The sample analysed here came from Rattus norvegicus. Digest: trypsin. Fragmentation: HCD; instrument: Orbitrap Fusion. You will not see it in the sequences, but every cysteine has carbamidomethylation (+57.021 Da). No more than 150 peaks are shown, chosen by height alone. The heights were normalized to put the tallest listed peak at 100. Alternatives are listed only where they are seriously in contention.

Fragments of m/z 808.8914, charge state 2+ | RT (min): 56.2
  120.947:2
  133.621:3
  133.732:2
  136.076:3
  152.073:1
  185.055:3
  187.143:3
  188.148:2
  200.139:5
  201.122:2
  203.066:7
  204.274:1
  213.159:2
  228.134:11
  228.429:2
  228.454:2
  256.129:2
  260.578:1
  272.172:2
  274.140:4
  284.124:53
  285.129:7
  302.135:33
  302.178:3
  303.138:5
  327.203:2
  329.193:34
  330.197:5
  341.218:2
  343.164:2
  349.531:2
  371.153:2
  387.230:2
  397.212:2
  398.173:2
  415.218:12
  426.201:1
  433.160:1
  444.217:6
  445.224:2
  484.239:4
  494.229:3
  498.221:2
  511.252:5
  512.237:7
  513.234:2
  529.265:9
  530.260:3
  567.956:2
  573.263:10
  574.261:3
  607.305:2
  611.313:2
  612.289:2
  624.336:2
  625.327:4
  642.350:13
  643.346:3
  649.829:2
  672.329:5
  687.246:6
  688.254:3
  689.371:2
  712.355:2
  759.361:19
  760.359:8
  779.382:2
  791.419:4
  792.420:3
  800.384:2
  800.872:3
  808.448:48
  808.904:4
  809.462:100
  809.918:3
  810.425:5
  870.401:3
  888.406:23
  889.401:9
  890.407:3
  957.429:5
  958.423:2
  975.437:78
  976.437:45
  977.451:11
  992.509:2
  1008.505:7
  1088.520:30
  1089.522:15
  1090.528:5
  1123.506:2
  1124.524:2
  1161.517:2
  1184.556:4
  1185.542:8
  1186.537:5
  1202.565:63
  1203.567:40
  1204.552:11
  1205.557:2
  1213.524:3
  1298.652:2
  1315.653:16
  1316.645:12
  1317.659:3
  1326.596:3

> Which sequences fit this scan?
DSVINLSESVEDGPR (firm)

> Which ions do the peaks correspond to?
185.055 (b(2)-18), 200.139 (internal IN-28), 201.122 (internal LS), 203.066 (b(2)), 213.159 (internal VI), 228.134 (internal IN), 272.172 (y(2)), 274.140 (a(3)), 284.124 (b(3)-18), 285.129 (b(3)-18 13C), 302.135 (b(3)), 303.138 (b(3) 13C), 327.203 (internal VIN), 329.193 (y(3)), 330.197 (y(3) 13C), 341.218 (internal INL), 397.212 (b(4)-18), 415.218 (b(4)), 444.217 (y(4)), 445.224 (y(4) 13C), 511.252 (b(5)-18), 512.237 (b(5)-17), 529.265 (b(5)), 573.263 (y(5)), 624.336 (b(6)-18), 642.350 (b(6)), 672.329 (y(6)), 712.355 (b(7)-17), 759.361 (y(7)), 760.359 (y(7) 13C), 800.384 (p-17(2+)), 870.401 (y(8)-18), 888.406 (y(8)), 889.401 (y(8) 13C), 890.407 (y(8) 13C2), 957.429 (y(9)-18), 975.437 (y(9)), 976.437 (y(9) 13C), 1088.520 (y(10)), 1089.522 (y(10) 13C), 1090.528 (y(10) 13C2), 1184.556 (y(11)-18), 1185.542 (y(11)-17), 1186.537 (y(11)-17 13C), 1202.565 (y(11)), 1203.567 (y(11) 13C), 1315.653 (y(12))

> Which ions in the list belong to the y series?
y2, y3, y4, y5, y6, y7, y8, y9, y10, y11 and y12.

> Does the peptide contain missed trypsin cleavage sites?
Zero.

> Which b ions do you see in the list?
b2, b3, b4, b5 and b6.